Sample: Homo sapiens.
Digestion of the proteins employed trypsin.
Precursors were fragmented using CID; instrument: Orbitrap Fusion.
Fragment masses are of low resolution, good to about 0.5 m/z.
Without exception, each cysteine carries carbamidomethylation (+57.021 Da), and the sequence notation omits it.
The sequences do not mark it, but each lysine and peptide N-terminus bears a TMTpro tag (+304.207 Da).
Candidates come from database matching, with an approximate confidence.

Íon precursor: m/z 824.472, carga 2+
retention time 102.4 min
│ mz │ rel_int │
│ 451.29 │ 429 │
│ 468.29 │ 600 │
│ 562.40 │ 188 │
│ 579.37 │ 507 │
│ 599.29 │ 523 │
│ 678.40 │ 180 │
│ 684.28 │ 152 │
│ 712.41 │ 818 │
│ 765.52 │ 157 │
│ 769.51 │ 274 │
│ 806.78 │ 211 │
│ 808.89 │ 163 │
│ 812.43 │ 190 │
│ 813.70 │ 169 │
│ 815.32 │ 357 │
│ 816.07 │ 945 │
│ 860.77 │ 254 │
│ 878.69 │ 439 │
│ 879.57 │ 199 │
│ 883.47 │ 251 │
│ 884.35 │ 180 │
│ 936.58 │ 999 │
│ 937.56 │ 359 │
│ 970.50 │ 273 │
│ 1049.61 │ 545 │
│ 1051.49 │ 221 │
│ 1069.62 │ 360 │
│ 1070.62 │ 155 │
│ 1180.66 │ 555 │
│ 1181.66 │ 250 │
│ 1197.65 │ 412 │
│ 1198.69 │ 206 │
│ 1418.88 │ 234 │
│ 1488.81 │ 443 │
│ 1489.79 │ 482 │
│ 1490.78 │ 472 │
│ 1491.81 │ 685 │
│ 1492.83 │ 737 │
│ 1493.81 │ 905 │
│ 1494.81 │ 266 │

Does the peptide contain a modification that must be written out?
The answer is no.

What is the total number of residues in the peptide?
Length: 9 residues.

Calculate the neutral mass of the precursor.
With 1.00728 as the proton mass, (m/z − 1.00728) × 2 = 1646.929 Da.

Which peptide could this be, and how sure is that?
YMIGNSVQK
Estimated probability: 99%
Lower-ranked matches: none

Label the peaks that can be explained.
451.29 is y(1); 468.29 is b(1); 562.40 is y(2)-NH3; 579.37 is y(2); 599.29 is b(2); 678.40 is y(3); 684.28 is a(3); 712.41 is b(3); 765.52 is y(4); 769.51 is b(4); 815.32 is prec-H2O++; 879.57 is y(5); 883.47 is b(5); 884.35 is b(5) isotope; 936.58 is y(6); 937.56 is y(6) isotope; 970.50 is b(6); 1049.61 is y(7); 1051.49 is b(7)-H2O; 1069.62 is b(7); 1070.62 is b(7) isotope; 1180.66 is y(8); 1181.66 is y(8) isotope; 1197.65 is b(8); 1198.69 is b(8) isotope

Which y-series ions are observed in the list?
y1, y2, y3, y4, y5, y6, y7 and y8.

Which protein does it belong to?
Erbin (ERBIN, Q96RT1), residues 552 to 560.

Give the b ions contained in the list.
b1, b2, b3, b4, b5, b6, b7 and b8.